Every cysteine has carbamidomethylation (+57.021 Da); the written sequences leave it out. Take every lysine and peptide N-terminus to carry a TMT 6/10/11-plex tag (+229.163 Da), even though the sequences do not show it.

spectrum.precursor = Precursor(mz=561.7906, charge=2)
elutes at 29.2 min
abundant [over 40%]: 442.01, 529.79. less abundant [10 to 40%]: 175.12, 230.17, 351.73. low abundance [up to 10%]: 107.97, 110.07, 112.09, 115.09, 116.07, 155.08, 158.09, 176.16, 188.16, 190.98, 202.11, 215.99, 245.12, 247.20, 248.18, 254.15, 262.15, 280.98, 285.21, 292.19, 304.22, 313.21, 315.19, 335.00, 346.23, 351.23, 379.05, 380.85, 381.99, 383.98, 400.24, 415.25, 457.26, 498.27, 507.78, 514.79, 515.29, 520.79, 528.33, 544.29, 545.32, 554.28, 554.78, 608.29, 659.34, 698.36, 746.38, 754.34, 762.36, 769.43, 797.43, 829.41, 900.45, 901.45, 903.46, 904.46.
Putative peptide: M(+15.99)SGSPGVSR 90%
Modified residues: oxidation on M1
Chemical formula: C42[13C]4H80N13[15N]O16S
Matched intensity: 49%
Cleavages seen: 6 of 8
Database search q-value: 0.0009
Taxon: Mus musculus
Neutral mass: 1121.567 Da
Residues the ladder does not order: G3-S4, P5-G6
Assignments:
529.79  prec-CH4SO++
230.17  intact tag
175.12  y1
746.38  y8
659.34  y7
245.12  y2-NH3
544.29  b4-CH4SO
698.36  b6-CH4SO
158.09  y1-NH3
797.43  b7-CH4SO
515.29  y5
498.27  y5-NH3
262.15  y2
608.29  b4
762.36  b6
112.09  immonium R-NH3
457.26  b3-CH4SO
400.24  b2-CH4SO

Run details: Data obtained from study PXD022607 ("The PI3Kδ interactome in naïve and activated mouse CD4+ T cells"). The sample was prepared from Mus musculus. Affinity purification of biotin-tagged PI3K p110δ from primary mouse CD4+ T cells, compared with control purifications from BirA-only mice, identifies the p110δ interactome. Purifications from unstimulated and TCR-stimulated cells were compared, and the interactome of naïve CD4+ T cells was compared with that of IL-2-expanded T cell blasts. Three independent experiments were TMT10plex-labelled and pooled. Sample details: material: CD4+ T cell blasts; extract: streptavidin affinity purification; mixed: p110δ-AviTag vs control pull-down, unstimulated vs TCR-stimulated. Digestion of the proteins employed trypsin. Acquisition details: instrument Q Exactive Plus, fragmentation HCD.